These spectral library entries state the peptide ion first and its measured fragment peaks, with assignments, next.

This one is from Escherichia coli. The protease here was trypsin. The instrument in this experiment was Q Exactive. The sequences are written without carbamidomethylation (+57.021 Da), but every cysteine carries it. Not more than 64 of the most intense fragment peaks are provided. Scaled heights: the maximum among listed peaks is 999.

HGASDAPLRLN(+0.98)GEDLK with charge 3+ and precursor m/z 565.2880
120.081	56	?
129.066	42	?
129.102	400	y(1)-H2O
130.086	309	y(1)-NH3
133.061	16	?
136.076	104	?
138.066	19	?
143.118	19	?
147.113	496	y(1)
157.134	19	?
158.092	37	?
167.093	61	a(2)
171.113	34	?
173.128	33	?
175.119	219	?
195.088	287	b(2)
196.144	999	?
197.128	37	?
200.103	16	?
201.123	34	?
224.139	304	?
225.123	29	?
232.060	32	?
242.149	53	?
242.186	45	y(2)-H2O
244.093	20	?
248.113	75	b(3)-H2O
249.087	56	?
260.197	393	y(2)
266.125	68	b(3)
289.133	17	?
306.159	34	?
311.172	66	?
317.109	19	?
375.222	30	y(3)
468.184	118	b(5)
474.209	19	?
491.240	104	?
539.219	60	b(6)
540.239	126	?
561.285	68	y(5)
590.308	195	?
667.401	14	?
676.311	34	y(6)
705.333	51	?
717.836	40	b(14)++
753.355	18	?
819.374	78	?
820.390	15	?
824.390	18	?
869.320	16	?
880.479	16	?
888.402	46	?
889.390	50	?
896.446	51	?
906.408	455	?
967.479	95	?
996.510	45	?
1019.490	15	?
1082.509	16	?
1155.640	16	y(10)
1169.547	42	?
1240.578	33	?
1297.599	77	?
Probability correct: 98%